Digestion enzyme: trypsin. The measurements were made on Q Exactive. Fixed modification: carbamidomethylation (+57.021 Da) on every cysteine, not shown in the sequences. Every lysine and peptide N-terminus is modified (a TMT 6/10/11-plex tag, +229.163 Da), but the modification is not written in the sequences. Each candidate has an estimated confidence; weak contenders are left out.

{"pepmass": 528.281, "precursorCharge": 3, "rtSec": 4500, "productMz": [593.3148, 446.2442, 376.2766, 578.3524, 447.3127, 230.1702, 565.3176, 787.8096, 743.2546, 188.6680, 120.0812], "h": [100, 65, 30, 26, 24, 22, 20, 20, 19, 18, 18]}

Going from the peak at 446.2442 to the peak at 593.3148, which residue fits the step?
Observed difference: 147.0706. Matching residue: phenylalanine (F). Residue mass: 147.0684.

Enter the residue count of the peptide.
9 residues.

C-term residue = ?
Lysine, written K.

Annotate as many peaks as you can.
y(1) at 376.28 | y(2) at 447.31 | y(3) at 578.35 | b(2) at 446.24 | b(3) at 593.31 | a(3) at 565.32 | Imm-F at 120.08 | intact tag at 230.17

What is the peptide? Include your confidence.
1. SEFPWEMAK [99%]

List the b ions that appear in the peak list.
b2 and b3.

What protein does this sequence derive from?
S-adenosylmethionine synthase (mat1a, Q7ZW04), residues 378 to 386.

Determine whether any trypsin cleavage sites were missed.
No.